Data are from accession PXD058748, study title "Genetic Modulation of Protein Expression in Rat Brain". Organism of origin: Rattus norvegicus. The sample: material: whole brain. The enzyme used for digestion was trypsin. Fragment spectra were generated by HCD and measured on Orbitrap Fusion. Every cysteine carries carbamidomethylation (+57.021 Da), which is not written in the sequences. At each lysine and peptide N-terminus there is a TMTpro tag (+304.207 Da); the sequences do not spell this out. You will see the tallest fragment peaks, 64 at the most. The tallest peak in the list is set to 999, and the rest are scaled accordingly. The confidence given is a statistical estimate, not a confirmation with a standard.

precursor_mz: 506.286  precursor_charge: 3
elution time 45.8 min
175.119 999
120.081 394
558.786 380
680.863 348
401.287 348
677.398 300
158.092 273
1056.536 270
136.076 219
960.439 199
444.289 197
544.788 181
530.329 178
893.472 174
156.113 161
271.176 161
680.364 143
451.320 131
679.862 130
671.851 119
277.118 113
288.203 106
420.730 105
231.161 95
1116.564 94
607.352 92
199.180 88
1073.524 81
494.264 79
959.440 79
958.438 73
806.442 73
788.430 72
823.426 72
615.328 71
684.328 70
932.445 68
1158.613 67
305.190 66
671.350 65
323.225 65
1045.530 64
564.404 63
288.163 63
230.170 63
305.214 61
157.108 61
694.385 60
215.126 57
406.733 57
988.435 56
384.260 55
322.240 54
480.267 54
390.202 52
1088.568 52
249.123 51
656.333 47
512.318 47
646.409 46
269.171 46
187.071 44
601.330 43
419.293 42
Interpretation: RYSEFELLR
Estimated probability: 99%
Lower-ranked matches: none found
Chemical formula: C63[13C]7H110N16[15N]2O19 | Backbone bonds with an ion: 8 of 8
Peak identities: 175.119 is y1, 120.081 is imm(F), 558.786 is b6^2, 401.287 is y3, 677.398 is y5, 158.092 is y1-NH3, 1056.536 is y8, 136.076 is imm(Y), 530.329 is y4, 893.472 is y7, 271.176 is y2-NH3, 277.118 is internal-EF, 288.203 is y2, 420.730 is b4^2, 231.161 is b1^2, 1116.564 is b6, 607.352 is b2-NH3, 494.264 is b5^2, 806.442 is y6, 788.430 is y6-H2O, 823.426 is b4-NH3, 615.328 is b7^2, 305.214 is whole tag, 157.108 is y1-H2O, 694.385 is b3-NH3, 384.260 is y3-NH3, 390.202 is internal-FEL, 1088.568 is a6, 249.123 is internal-EF-CO, 512.318 is y4-H2O